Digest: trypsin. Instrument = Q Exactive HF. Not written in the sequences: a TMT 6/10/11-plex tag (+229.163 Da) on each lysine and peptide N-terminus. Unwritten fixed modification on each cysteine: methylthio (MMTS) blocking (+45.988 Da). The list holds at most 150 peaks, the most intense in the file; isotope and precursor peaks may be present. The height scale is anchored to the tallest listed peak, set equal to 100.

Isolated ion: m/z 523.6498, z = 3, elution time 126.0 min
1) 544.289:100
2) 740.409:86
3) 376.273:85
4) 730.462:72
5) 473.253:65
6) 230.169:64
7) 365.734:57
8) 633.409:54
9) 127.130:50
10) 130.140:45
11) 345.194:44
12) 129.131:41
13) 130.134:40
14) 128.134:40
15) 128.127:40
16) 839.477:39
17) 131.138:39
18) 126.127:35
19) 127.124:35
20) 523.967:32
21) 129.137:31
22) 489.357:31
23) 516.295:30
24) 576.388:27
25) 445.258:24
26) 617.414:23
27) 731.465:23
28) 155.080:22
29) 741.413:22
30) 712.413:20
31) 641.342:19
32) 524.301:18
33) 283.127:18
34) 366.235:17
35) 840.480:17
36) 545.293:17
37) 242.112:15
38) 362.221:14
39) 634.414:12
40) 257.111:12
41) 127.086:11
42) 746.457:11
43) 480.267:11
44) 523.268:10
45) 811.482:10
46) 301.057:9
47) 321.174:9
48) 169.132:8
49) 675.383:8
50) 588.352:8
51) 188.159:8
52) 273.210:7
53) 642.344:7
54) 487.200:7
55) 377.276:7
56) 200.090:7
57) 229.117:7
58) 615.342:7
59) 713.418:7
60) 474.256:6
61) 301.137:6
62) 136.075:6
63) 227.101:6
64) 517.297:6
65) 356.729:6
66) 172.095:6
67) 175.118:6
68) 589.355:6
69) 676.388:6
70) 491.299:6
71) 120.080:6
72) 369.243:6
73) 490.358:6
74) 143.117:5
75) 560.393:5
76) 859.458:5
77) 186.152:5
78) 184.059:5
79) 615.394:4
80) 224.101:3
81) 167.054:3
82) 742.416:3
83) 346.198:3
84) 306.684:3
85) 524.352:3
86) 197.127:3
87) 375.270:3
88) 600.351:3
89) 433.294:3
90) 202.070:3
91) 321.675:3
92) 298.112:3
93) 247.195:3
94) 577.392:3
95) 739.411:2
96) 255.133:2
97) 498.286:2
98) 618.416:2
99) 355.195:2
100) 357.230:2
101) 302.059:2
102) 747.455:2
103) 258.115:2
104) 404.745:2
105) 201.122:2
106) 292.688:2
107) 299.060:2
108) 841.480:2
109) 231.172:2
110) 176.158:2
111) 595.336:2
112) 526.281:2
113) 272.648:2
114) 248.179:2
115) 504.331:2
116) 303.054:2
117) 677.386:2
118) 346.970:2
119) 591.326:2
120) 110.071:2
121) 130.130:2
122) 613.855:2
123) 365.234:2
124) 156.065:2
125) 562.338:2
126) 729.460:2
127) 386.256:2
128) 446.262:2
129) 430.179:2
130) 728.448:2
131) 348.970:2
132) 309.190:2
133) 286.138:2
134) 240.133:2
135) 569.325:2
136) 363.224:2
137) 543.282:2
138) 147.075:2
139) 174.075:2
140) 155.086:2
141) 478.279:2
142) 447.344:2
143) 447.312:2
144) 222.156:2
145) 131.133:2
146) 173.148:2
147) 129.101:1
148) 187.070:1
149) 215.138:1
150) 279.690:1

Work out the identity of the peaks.
ion	m/z
b3	544.289
b5	740.409
y1	376.273
y5	730.462
b2	473.253
cleaved tag	230.169
y5^2	365.734
y4	633.409
reporter	127.130
reporter	130.140
b1	345.194
reporter	129.131
reporter	130.134
reporter	128.134
reporter	128.127
b6	839.477
reporter	131.138
reporter	126.127
reporter	127.124
reporter	129.137
y2	489.357
a3	516.295
y3	576.388
a2	445.258
y5 13C	731.465
internal PG	155.080
b5 13C	741.413
a5	712.413
b4	641.342
y9^3	366.235
b6 13C	840.480
b3 13C	545.293
internal PGS	242.112
y4 13C	634.414
internal PG-28	127.086
a6	811.482
internal PV-28	169.132
b4 13C	642.344
y1 13C	377.276
a5 13C	713.418
b2 13C	474.256
a3 13C	517.297
y5-18^2	356.729
y2 13C	490.358
y4-18	615.394
internal PGS-18	224.101
b5 13C2	742.416
b1 13C	346.198
internal PV	197.127
y3 13C	577.392
internal PGSL	355.195
y5-18^2 13C	357.230
internal SL	201.122
b6 13C2	841.480
cleaved tag 13C	231.172
b3-18	526.281
reporter	130.130
a2 13C	446.262
reporter	131.133
y3-18^2	279.690

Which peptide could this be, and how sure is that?
DQAPVVPGSLK - high